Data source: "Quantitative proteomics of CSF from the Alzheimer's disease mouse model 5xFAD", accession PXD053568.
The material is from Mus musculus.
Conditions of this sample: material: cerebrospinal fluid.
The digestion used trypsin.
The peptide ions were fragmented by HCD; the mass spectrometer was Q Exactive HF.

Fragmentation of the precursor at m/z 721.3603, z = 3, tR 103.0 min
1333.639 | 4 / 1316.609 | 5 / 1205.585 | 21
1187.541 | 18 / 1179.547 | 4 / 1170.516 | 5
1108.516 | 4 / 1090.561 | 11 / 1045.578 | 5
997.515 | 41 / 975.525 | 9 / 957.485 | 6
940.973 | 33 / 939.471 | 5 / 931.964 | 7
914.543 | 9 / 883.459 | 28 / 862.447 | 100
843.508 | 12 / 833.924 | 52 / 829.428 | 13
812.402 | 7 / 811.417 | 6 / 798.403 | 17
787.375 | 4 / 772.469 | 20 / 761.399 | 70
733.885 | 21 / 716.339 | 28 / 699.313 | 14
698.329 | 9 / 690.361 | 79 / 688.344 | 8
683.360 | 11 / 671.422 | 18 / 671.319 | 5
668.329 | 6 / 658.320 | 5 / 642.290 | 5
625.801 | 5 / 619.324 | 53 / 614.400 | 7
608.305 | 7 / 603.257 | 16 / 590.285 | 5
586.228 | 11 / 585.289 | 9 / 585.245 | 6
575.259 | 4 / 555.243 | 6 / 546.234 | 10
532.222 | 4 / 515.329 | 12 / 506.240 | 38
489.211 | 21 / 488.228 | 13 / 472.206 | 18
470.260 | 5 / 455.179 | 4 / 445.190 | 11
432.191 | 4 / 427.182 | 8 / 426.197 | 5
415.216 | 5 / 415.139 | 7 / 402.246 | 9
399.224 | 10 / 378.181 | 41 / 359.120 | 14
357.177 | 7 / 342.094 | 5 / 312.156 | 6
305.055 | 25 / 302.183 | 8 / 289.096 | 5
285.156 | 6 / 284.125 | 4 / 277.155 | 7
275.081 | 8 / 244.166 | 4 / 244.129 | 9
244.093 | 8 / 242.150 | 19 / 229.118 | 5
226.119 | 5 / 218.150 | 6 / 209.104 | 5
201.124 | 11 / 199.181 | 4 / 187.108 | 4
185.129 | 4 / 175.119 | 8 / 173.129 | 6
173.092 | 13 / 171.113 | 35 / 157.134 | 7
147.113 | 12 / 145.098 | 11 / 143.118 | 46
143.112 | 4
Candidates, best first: {"GINC(cam)SALLQDDITAAIQC(cam)AK": 0.99}
PTMs: carbamidomethylation on C4 and carbamidomethylation on C18; Matched intensity: 64%; Backbone bonds with an ion: 18 of 19; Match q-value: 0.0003; Precursor neutral mass: 2161.059 Da; Specificity: one end was not made by the enzyme
Annotation:
147.113: y1
218.150: y2
378.181: y3
506.240: y4
619.324: y5
690.361: y6
761.399: y7
862.447: y8
975.525: y9
1090.561: y10
1205.585: y11
1333.639: y12
171.113: b2
285.156: b3
445.190: b4
532.222: b5
603.257: b6
716.339: b7
829.428: b8
957.485: b9
1187.541: b11
201.124: y2-NH3
488.228: y4-H2O
489.211: y4-NH3
1316.609: y12-NH3
658.320: y12-H2O 2+
585.245: b6-H2O
586.228: b6-NH3
698.329: b7-H2O
699.313: b7-NH3
811.417: b8-H2O
812.402: b8-NH3
1170.516: b11-NH3
143.118: a2
575.259: a6
688.344: a7
145.098: internal TA-CO
157.134: internal AL-CO
173.092: internal TA
185.129: internal AL
226.119: internal TAA-H2O
229.118: internal DI
242.150: internal LQ
244.093: internal QD
244.129: internal TAA
275.081: internal NC(cam)
289.096: internal QC(cam)
357.177: internal LQD
359.120: internal QDD
432.191: internal C(cam)SAL
470.260: internal LLQD
472.206: internal LQDD